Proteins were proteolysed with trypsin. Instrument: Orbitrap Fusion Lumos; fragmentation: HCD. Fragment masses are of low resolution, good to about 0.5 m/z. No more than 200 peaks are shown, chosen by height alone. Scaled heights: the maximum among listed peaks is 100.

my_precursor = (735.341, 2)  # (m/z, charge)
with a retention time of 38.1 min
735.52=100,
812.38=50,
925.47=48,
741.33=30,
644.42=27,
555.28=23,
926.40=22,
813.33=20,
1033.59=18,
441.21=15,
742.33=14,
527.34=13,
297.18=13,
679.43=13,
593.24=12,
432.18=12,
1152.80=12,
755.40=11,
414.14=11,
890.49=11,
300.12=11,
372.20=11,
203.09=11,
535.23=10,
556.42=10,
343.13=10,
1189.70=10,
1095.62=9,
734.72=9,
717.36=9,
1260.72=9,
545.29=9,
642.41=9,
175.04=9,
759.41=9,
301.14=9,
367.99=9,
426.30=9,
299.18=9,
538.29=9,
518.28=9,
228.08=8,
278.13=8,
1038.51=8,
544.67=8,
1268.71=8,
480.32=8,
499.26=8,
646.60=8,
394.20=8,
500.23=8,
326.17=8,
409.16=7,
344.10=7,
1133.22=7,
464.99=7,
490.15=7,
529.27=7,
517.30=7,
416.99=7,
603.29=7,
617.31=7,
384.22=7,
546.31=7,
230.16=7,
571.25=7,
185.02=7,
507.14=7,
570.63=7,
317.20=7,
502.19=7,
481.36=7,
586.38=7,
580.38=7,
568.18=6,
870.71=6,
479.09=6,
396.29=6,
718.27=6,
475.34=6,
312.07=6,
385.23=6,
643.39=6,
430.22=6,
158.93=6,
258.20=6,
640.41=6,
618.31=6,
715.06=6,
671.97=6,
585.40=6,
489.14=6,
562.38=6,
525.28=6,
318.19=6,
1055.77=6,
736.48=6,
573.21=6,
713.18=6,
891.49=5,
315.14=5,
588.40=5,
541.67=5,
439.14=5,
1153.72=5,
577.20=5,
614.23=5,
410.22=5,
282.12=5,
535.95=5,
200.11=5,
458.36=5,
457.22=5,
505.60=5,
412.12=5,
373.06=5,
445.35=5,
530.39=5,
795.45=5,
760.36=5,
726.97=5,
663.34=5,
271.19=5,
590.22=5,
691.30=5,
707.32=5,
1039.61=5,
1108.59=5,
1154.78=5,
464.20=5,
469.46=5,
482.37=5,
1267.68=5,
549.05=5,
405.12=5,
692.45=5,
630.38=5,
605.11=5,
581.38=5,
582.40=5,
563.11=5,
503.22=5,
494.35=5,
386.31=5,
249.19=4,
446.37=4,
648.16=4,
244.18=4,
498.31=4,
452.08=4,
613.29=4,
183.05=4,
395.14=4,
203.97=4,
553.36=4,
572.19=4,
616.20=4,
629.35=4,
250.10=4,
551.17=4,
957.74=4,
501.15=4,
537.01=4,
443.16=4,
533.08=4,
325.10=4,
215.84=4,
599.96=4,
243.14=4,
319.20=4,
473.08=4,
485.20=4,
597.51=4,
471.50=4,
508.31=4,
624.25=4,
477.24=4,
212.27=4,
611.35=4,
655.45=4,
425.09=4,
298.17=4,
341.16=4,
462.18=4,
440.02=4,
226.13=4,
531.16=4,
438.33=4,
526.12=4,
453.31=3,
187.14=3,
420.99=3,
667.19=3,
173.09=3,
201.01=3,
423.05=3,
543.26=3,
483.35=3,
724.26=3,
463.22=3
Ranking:
  DSDGGLIAWNYMK [confident]
PTMs: none
Formula: C65H96N16O21S
Calculated monoisotopic mass: 1468.6657 Da
Matched intensity: 23%
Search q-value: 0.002
Fragment annotation: 175.04 (a2), 185.02 (b2-H2O), 203.09 (b2), 278.13 (y2), 300.12 (b3-H2O), 414.14 (b5-H2O), 432.18 (b5), 441.21 (y3), 538.29 (y4-NH3), 545.29 (b6), 555.28 (y4), 556.42 (y4 iso1), 724.26 (y5-NH3), 741.33 (y5), 742.33 (y5 iso1), 812.38 (y6), 813.33 (y6 iso1), 925.47 (y7), 926.40 (y7 iso1), 1038.51 (y8), 1039.61 (y8 iso1), 1095.62 (y9), 1267.68 (y11)